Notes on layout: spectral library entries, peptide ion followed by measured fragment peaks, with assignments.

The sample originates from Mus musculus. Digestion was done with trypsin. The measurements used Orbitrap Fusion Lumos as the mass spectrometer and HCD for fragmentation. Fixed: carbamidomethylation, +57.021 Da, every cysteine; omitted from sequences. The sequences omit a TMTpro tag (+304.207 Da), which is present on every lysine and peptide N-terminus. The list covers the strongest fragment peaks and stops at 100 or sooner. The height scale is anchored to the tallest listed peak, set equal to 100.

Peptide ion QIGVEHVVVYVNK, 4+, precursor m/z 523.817
110.071 15 imm. H
119.049 3
136.076 43 imm. Y
178.257 3
178.267 1
194.648 5
209.140 1 HV-CO internal
214.119 2 VN internal
226.164 1 y1++
230.171 4
230.664 3
235.145 4 VY-CO internal
237.135 2 HV internal
253.667 3
263.140 1 VY internal
267.109 2 EH internal
283.185 2 y2++
302.059 1
302.193 1
305.215 15 tag ion
336.202 2 HVV internal
361.233 3
366.178 1 VEH internal
388.288 11
420.993 2
433.273 5 b1+
435.272 1 HVVV internal
451.320 29 y1+
461.305 6
470.781 18
475.774 2 b6-H2O++
484.278 3
484.778 100 b6++
491.054 1
496.302 4
520.314 13
533.813 2
534.313 95 b7++
546.360 2 b2+
547.354 1 y2-H2O+
548.337 15 y2-NH3+
564.361 2
565.363 59 y2+
569.850 7
574.842 1 b8-H2O++
575.340 1 b8-H2O++ iso1
576.332 8
583.348 3
583.847 97 b8++
603.379 5 b3+
619.383 7
632.881 1
633.381 51 b9++
647.406 4 y3-NH3+
664.433 4 y3+
700.917 1
701.414 2
702.448 7 b4+
714.913 4 b10++
831.491 28 b5+
968.550 3 b6+
Estimated confidence: 99%